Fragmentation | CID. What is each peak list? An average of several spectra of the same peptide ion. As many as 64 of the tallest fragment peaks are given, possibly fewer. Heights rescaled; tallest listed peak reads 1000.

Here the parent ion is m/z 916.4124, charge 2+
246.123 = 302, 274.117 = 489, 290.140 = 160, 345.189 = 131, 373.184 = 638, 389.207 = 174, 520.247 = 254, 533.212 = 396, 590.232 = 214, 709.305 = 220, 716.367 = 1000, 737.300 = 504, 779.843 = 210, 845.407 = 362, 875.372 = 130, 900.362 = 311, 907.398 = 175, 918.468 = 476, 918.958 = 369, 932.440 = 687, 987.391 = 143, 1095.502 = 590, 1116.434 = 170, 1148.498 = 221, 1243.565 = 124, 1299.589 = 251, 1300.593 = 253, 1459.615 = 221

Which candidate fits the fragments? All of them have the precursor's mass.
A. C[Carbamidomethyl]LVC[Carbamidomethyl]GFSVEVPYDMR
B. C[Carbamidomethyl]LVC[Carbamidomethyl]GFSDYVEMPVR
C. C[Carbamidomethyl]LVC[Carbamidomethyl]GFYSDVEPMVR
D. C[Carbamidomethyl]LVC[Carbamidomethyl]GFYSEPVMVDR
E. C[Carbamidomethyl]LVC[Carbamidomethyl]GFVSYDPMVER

Answer: D

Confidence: near certain
What each peak is:
- 246.123: a2
- 274.117: b2
- 290.140: y2
- 345.189: a3
- 373.184: b3
- 389.207: y3
- 520.247: y4
- 533.212: b4
- 590.232: b5
- 709.305: a6
- 716.367: y6
- 737.300: b6
- 779.843: y13^2+
- 845.407: y7
- 900.362: b7
- 907.398: p-H2O^2+
- 932.440: y8
- 987.391: b8
- 1095.502: y9
- 1116.434: b9
- 1299.589: y11
- 1300.593: y11 isotope
- 1459.615: y12